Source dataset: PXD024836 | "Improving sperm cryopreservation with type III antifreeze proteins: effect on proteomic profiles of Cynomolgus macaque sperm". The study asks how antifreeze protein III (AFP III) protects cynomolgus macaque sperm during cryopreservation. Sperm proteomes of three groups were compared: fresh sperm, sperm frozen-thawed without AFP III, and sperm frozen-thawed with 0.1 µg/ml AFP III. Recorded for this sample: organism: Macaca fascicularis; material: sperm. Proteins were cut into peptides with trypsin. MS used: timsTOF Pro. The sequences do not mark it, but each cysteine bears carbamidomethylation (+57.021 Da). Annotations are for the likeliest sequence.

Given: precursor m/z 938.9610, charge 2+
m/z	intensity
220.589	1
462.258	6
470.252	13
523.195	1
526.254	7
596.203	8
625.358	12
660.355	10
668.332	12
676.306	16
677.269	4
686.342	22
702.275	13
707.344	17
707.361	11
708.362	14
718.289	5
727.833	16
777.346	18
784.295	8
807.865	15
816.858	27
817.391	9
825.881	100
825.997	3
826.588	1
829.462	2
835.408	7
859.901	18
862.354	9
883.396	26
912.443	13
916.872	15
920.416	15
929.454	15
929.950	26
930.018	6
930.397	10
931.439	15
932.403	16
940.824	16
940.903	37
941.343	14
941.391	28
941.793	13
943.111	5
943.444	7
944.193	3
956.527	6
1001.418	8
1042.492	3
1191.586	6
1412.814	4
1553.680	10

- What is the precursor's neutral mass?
  First m/z − 1.00728, then × 2: 1875.907 Da.

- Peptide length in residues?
  Residue count: 17.

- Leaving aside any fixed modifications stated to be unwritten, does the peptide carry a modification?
  No modification to report.

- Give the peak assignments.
  y4 462.258 | y7 +GTS 707.361 | y8 +Q 835.408 | y11 +EQV 1191.586 | y12++ +C 676.306 | y14 +TT 1553.680 | y14++ 777.346 | y15++ +P 825.881 | b6 686.342 | b8 +EQ 943.444 | y8-H2O 817.391 | y15-H2O++ 816.858 | b6-H2O 668.332 | parent-H2O++ 929.950

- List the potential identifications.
  IIPTTCEQVQGTSDLSK
Certainty: 0.99

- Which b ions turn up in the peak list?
  b6 and b8.

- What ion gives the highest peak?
  The ion y15++ gives the peak at m/z 825.881; it corresponds to the last 15 residues (PTTCEQVQGTSDLSK), charge 2+.